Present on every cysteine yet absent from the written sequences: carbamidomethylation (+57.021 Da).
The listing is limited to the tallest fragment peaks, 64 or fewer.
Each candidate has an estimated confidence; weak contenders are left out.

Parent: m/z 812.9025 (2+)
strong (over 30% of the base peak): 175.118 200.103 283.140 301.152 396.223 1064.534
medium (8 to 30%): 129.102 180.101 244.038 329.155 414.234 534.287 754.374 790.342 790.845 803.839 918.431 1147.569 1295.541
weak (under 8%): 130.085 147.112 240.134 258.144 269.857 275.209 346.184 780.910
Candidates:
#1 (carb)-GVTLM(ox)PNVGYGSDKK - 85%
Mods: carbamylation on the N-terminus and oxidation on M5 | Elemental formula: C69H113N19O24S | Calculated mass: 1623.7927 Da | Precursor error: -1.4 ppm | Bonds covered: 8 of 14 | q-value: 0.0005 | Order not fixed by the main ion series: G1-V2, P6-V8, G9-Y10, G11-D13
Annotated peaks: 1064.534 = y10; 283.140 = b3-H2O; 396.223 = b4-H2O; 301.152 = b3; 200.103 = b2; 129.102 = y1-H2O; 754.374 = y7; 1147.569 = y11-CH4SO; 534.287 = y5; 414.234 = b4; 130.085 = y1-NH3; 275.209 = y2; 147.112 = y1

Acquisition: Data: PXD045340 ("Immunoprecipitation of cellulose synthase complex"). Species: Arabidopsis thaliana. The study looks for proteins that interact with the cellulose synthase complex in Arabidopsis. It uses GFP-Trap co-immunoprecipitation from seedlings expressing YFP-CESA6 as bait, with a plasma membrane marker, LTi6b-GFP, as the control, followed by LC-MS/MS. Sample details: material: seedlings; genotype: expressing LTi6b-GFP; treatment: control bait LTi6b-GFP; time: 10 days old; extract: GFP-Trap immunoprecipitation, on-bead trypsin digest. Proteins were cut into peptides with trypsin. Spectra were acquired by HCD fragmentation; the instrument was Q Exactive.